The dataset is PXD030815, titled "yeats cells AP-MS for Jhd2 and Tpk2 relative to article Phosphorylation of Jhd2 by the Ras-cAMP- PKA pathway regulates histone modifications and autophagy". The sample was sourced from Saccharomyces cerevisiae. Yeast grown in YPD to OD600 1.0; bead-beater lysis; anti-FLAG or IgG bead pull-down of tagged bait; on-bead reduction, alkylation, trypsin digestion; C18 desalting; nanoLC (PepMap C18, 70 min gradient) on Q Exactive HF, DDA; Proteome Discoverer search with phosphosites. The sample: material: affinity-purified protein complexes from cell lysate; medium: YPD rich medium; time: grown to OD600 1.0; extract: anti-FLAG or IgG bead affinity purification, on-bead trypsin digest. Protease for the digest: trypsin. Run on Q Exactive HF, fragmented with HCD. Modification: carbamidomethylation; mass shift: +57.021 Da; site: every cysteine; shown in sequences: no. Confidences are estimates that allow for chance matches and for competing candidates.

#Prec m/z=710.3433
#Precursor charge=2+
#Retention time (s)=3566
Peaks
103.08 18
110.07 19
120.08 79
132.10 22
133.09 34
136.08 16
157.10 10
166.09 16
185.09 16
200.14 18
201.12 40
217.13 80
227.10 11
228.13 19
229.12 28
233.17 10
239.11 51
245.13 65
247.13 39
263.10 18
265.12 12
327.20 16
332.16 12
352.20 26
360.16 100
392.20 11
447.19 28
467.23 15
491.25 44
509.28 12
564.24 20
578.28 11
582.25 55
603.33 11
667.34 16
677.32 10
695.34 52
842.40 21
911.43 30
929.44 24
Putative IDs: {"THLDDIFSPFDL": "99%"}
Elemental formula: C66H94N14O21
Calculated mass: 1418.6718 Da
Precursor error: +0.2 ppm
Matched intensity: 78%
Cleavages seen: 9 of 11
Protein: RNA cytidine acetyltransferase (KRE33, P53914)
Organism: Saccharomyces cerevisiae
Precursor neutral mass: 1418.672 Da
Cleavage: one end was not made by the enzyme
Peak annotations: {"imm H": 110.07, "imm F": 120.08, "y1": 132.10, "internal SP-CO": 157.10, "internal SP": 185.09, "internal PF-CO": 217.13, "y2-H2O": 229.12, "b2": 239.11, "internal PF": 245.13, "y2": 247.13, "internal FD": 263.10, "internal FSP": 332.16, "b3": 352.20, "internal PFD": 360.16, "internal SPFD": 447.19, "b4": 467.23, "y4": 491.25, "b5-H2O": 564.24, "y5": 578.28, "b5": 582.25, "a6": 667.34, "b6-H2O": 677.32, "b6": 695.34, "b7": 842.40, "b8-H2O": 911.43, "b8": 929.44}